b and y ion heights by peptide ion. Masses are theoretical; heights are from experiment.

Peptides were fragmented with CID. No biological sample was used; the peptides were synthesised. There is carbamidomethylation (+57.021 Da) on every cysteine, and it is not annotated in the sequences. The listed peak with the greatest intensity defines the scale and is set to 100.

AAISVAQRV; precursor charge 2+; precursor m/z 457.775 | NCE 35
143.081 2 = b2
256.166 14 = b3
274.187 12 = y2
343.198 13 = b4
386.737 52 = y7²⁺
399.235 75 = b8²⁺
402.246 22 = y3
422.256 1 = y8²⁺
442.266 31 = b5
473.283 100 = y4
513.303 10 = b6
572.352 22 = y5
641.362 8 = b7
659.383 54 = y6
772.468 6 = y7
797.463 7 = b8

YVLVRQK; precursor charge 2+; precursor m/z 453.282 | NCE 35
147.113 2 = y1
263.139 32 = b2
322.216 35 = y5²⁺
371.750 14 = y6²⁺
376.223 9 = b3
380.229 1 = b6²⁺
431.272 18 = y3
530.341 27 = y4
631.393 3 = b5
643.425 100 = y5
742.493 4 = y6
759.451 5 = b6

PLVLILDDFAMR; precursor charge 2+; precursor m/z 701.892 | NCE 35
211.144 8 = b2
306.159 5 = y2
310.213 29 = b3
377.197 6 = y3
377.663 1 = y6²⁺
423.297 39 = b4
524.265 13 = y4
536.381 42 = b5
596.823 2 = y10²⁺
639.292 17 = y5
649.465 34 = b6
653.365 2 = y11²⁺
754.319 56 = y6
764.492 13 = b7
867.403 100 = y7
879.519 10 = b8
980.487 53 = y8
1026.587 4 = b9
1093.571 45 = y9
1097.624 7 = b10
1192.639 22 = y10
1228.665 3 = b11

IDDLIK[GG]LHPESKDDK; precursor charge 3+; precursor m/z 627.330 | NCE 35
229.118 10 = b2
262.140 14 = y2
344.145 28 = b3
377.167 2 = y3
409.698 10 = y7²⁺
457.229 18 = b4
478.228 9 = y8²⁺
531.801 6 = b8²⁺
534.770 23 = y9²⁺
570.313 13 = b5
580.327 2 = b9²⁺
592.294 9 = y5
644.848 1 = b10²⁺
655.839 53 = y10²⁺
688.364 2 = b11²⁺
712.381 100 = y11²⁺
721.336 3 = y6
752.412 3 = b12²⁺
768.923 16 = y12²⁺
809.925 42 = b13²⁺
812.451 7 = b6
818.389 22 = y7
826.436 58 = y13²⁺
867.439 14 = b14²⁺
883.950 30 = y14²⁺
925.535 3 = b7
955.448 2 = y8
1062.594 4 = b8